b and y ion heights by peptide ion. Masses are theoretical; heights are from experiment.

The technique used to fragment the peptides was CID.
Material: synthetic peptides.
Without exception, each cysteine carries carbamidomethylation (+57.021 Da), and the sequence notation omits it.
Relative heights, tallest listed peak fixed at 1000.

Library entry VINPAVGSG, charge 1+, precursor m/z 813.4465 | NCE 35
  319.161|20 y4
  327.203|30 b3
  424.255|10 b4
  487.251|650 y6
  495.293|170 b5
  594.361|1000 b6
  601.294|250 y7
  651.382|190 b7
  714.378|20 y8
  738.414|290 b8

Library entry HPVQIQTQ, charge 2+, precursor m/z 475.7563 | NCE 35
  147.076|110 y1
  235.119|50 b2
  248.124|770 y2
  334.187|50 b3
  352.198|10 b6(2+)
  376.183|200 y3
  402.722|130 b7(2+)
  462.246|160 b4
  489.267|120 y4
  575.330|220 b5
  617.325|40 y5
  703.389|1000 b6
  716.394|40 y6
  804.436|440 b7

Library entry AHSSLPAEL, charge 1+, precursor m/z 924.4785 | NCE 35
  296.135|40 b3
  383.167|40 b4
  429.234|520 y4
  496.251|1000 b5
  542.318|130 y5
  593.304|40 b6
  629.350|50 y6
  664.341|160 b7
  716.383|120 y7
  793.384|930 b8
  853.441|30 y8

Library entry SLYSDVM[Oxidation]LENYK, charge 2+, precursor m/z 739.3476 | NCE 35
  310.176|70 y2
  364.187|60 b3
  407.194|20 y6(2+)
  424.219|220 y3
  451.219|30 b4
  553.262|180 y4
  566.246|50 b5
  639.290|1000 y10(2+)
  665.314|70 b6
  666.346|190 y5
  695.832|10 y11(2+)
  812.349|70 b7
  813.381|250 y6
  912.450|160 y7
  925.434|110 b8
  1027.476|170 y8
  1054.476|180 b9
  1114.509|370 y9
  1168.519|90 b10
  1277.572|190 y10
  1331.582|50 b11

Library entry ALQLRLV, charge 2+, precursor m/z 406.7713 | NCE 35
  118.086|10 y1
  185.128|30 b2
  231.170|90 y2
  291.690|20 b5(2+)
  313.187|370 b3
  314.711|50 y5(2+)
  348.232|130 b6(2+)
  371.253|30 y6(2+)
  387.271|360 y3
  426.271|200 b4
  500.355|1000 y4
  582.372|150 b5
  695.456|190 b6
  741.498|40 y6